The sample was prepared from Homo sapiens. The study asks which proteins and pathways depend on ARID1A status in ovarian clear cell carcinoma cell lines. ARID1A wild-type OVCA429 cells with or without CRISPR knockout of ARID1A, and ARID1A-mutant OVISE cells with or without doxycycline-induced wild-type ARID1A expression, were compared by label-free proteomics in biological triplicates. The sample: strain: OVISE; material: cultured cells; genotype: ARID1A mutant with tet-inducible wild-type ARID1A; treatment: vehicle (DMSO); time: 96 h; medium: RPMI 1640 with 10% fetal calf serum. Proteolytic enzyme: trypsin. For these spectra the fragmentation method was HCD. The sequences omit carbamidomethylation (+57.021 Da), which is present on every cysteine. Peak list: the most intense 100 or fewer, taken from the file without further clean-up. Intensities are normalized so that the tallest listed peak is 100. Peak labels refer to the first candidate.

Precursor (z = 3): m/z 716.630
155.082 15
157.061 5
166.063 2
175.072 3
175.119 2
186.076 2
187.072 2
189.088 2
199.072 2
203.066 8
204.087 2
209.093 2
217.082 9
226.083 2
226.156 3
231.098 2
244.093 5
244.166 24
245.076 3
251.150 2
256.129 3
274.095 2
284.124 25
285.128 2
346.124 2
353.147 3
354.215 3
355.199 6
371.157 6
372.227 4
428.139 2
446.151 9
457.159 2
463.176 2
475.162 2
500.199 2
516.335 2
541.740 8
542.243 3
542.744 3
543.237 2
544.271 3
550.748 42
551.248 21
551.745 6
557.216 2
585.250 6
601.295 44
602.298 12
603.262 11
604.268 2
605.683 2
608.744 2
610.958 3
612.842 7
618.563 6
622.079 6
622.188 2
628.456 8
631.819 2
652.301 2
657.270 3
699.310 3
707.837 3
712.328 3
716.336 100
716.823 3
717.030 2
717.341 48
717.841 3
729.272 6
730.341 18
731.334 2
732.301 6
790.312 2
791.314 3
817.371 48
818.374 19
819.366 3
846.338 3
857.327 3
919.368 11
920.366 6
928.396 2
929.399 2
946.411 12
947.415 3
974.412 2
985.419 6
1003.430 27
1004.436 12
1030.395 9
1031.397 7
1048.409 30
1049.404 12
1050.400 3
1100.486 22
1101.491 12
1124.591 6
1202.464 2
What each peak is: 244.166 -> y2 +PK, 372.227 -> y3 +Q, 544.271 -> y5 +GD, 601.295 -> y6 +G, 730.341 -> y7 +E, 817.371 -> y8 +S, 946.411 -> y9 +E, 1003.430 -> y10 +G, 1100.486 -> y11 +P, 550.748 -> y11++, 203.066 -> b2 +SD, 446.151 -> b4 +NE, 790.312 -> b7 +KTD, 919.368 -> b8 +E, 1048.409 -> b9 +E, 1202.464 -> b11 +PG, 226.156 -> y2-H2O, 354.215 -> y3-H2O, 355.199 -> y3-NH3, 712.328 -> y7-H2O, 928.396 -> y9-H2O, 985.419 -> y10-H2O, 541.740 -> y11-H2O++, 428.139 -> b4-H2O, 557.216 -> b5-NH3, 1030.395 -> b9-H2O, 657.270 -> b12-H2O++, 175.072 -> a2, 155.082 -> internal-PG, 187.072 -> internal-GE, 189.088 -> internal-TD-CO, 199.072 -> internal-TD-H2O, 217.082 -> internal-TD, 226.083 -> internal-NE-H2O, 244.093 -> internal-NE, 245.076 -> internal-DE, 284.124 -> internal-EPG, 346.124 -> internal-TDE, 371.157 -> internal-PGES, 500.199 -> internal-PGESE, 285.128 -> internal-EPG iso1, 542.243 -> y11-H2O++ iso1, 542.744 -> y11-H2O++ iso2, 551.248 -> y11++ iso1, 551.745 -> y11++ iso2, 602.298 -> y6 iso1, 818.374 -> y8 iso1, 920.366 -> b8 iso1, 929.399 -> y9-H2O iso1, 947.415 -> y9 iso1, 1004.436 -> y10 iso1, 1031.397 -> b9-H2O iso1, 1049.404 -> b9 iso1, 1050.400 -> b9 iso2, 1101.491 -> y11 iso1
Peptide: SDNEKTDEEPGESEGGDQPK
Certainty: 0.99
Also possible: none
Formula: C84H130N24O42 | Monoisotopic mass: 2146.8774 Da | Bond coverage: 13 of 19 | Protein match: Transmembrane protein 169 (TMEM169, Q96HH4) | Residues: 57-76 | Observed mass: 2146.868 Da